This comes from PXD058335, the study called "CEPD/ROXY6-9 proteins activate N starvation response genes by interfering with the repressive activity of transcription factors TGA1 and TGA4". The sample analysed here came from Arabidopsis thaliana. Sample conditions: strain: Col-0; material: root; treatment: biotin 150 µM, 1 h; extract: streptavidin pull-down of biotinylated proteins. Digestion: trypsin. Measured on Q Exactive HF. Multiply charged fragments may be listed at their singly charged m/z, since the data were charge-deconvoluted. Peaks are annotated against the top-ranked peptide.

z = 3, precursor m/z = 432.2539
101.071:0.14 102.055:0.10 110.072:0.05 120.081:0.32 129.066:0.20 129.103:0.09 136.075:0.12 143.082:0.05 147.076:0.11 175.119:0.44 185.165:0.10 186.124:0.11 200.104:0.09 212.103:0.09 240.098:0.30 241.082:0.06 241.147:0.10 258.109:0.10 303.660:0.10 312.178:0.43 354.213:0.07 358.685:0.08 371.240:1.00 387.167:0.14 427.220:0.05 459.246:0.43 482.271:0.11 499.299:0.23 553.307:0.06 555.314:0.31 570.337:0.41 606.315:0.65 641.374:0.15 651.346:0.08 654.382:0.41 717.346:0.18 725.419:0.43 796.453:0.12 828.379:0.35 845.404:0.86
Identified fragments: {"175.119": "y1", "371.240": "y3", "186.124": "y3++", "499.299": "y4", "570.337": "y5", "641.374": "y6", "555.314": "b5", "654.382": "b6", "725.419": "b7", "796.453": "b8", "354.213": "y3-NH3", "482.271": "y4-NH3", "553.307": "y5-NH3", "143.082": "AA internal", "200.104": "AQ internal", "427.220": "PTVE internal", "101.071": "immonium Q", "102.055": "immonium E"}
Suggested sequence: KPTVEVAAQPVR
Confidence: 99%
Modified residues: none
Theoretical neutral mass: 1293.7405 Da
Explained intensity: 46%
Cleavages seen: 6 of 11
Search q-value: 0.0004
Measured neutral mass: 1293.740 Da